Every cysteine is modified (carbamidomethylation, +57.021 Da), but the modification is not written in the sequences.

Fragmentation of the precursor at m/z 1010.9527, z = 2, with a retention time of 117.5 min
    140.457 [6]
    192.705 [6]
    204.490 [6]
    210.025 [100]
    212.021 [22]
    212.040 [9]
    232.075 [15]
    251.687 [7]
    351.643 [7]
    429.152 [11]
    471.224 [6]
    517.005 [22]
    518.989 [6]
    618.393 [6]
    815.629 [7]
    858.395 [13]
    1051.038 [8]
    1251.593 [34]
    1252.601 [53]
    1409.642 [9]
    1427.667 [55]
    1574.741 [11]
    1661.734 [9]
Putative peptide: ACQSFPEMLVCYKEMK (0.90)
Mods: only the fixed ones
Monoisotopic mass: 2019.8926 Da
Error: -0.9 ppm
Bonds covered: 4 of 15
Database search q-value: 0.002
Neutral mass: 2019.891 Da
Residues whose order the peaks leave open: A1-C2, Q3-S4, P6-V10, C11-K16
Peak annotations:
858.395 → y6
1427.667 → y11
1574.741 → y12
232.075 → b2
1409.642 → y11-H2O
429.152 → b4-H2O
471.224 → PEML internal

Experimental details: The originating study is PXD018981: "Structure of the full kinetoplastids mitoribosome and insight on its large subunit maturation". The study's record names Leishmania tarentolae and Trypanosoma cruzi cruzi. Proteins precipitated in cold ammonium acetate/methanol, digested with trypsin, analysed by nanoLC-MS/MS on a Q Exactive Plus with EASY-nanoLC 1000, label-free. Protein digestion was performed with trypsin.